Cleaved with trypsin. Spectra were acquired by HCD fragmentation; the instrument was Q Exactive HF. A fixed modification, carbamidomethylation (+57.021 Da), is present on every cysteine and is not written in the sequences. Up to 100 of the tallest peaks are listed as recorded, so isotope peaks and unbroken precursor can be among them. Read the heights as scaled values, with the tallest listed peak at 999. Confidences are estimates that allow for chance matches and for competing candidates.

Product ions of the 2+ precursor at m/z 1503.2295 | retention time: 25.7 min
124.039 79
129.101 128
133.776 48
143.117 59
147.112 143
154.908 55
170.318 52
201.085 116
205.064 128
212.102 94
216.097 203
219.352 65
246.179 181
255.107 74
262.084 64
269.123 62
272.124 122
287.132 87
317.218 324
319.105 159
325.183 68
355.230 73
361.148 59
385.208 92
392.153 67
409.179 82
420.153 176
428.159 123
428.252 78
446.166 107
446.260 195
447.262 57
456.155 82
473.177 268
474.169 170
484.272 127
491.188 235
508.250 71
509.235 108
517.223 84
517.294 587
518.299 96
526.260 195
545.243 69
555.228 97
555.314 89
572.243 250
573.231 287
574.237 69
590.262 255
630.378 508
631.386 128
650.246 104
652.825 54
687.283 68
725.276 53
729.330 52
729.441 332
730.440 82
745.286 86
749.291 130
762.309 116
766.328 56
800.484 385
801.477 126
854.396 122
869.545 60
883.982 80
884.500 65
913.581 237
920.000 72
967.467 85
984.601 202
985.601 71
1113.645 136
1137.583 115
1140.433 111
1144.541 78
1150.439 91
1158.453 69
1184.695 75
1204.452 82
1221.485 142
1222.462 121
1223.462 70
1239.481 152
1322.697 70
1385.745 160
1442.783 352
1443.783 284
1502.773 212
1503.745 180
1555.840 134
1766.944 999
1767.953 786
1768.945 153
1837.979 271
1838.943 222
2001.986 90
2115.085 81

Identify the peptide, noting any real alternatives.
#1 GM[+15.9949]NTAVGDEGGYAPNLGSNAEALAVIAEAVK (confidence 99%)

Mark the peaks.
1766.944 [y18]; 1767.953 [y18 isotope]; 517.294 [y5]; 630.378 [y6]; 800.484 [y8]; 1442.783 [y15]; 729.441 [y7]; 317.218 [y3]; 573.231 [b6-NH3]; 1443.783 [y15 isotope]; 1837.979 [y19]; 473.177 [b5-H2O]; 590.262 [b6]; 572.243 [b6-H2O]; 913.581 [y9]; 491.188 [b5]; 216.097 [internal-NT]; 984.601 [y10]; 446.260 [y4]; 526.260 [b6-CH4SO]; 246.179 [y2]; 420.153 [b4]; 474.169 [b5-NH3]; 1385.745 [y14]; 319.105 [b3]; 1768.945 [y18 2nd isotope]; 1239.481 [b13]; 147.112 [y1]; 1221.485 [b13-H2O]; 1113.645 [y11]; 1555.840 [y16]; 129.101 [y1-H2O]; 205.064 [b2]; 631.386 [y6 isotope]; 272.124 [internal-VGD]; 1222.462 [b13-NH3]; 201.085 [internal-AE]; 762.309 [b8]; 518.299 [y5 isotope]; 212.102 [internal-PN]; 385.208 [internal-AEAL]; 1150.439 [b12-H2O]; 287.132 [internal-NTA]; 745.286 [b8-NH3]; 730.440 [y7 isotope]; 2115.085 [y22]; 883.982 [y18 2+]; 428.252 [y4-H2O]; 1184.695 [y12]; 255.107 [b3-CH4SO]; 355.230 [internal-ALAV]; 985.601 [y10 isotope]; 1223.462 [b13-NH3 isotope]; 574.237 [b6-NH3 isotope]; 325.183 [internal-PNL]; 262.084 [internal-M[+15.9949]N]; 269.123 [internal-NTA-H2O]; 447.262 [y4 isotope]

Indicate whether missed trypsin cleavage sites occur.
None present.

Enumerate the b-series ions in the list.
b2, b3, b4, b5, b6, b8 and b13.